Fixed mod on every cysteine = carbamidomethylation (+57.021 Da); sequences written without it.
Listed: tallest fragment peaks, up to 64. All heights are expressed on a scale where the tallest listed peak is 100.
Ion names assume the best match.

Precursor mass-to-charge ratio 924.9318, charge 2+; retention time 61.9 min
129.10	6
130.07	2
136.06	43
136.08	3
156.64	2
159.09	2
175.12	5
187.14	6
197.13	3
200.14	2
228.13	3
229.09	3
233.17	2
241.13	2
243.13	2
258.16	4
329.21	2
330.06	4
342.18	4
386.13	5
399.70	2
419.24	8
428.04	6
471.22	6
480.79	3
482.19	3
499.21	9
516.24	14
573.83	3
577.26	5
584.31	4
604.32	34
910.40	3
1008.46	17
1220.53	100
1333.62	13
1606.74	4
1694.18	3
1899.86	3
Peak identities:
175.12	y1
419.24	y3
604.32	y5
1008.46	y9
1220.53	y11
1333.62	y12
516.24	b5
386.13	b4-NH3
499.21	b5-NH3
200.14	int. NL-CO
228.13	int. NL
229.09	int. NN
342.18	int. NNL
Leading candidate: SSNNLLPDSMADANPFR
Posterior probability: 90%
PTMs: none | Elemental formula: C77H121N23O28S | Calculated mass: 1847.8472 Da | Bonds covered: 6 of 16 | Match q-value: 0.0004 | Order not shown by the fragments: S1-L5, P7-D8, S9-D12, A13-N14, P15-F16

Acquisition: Digestion: trypsin.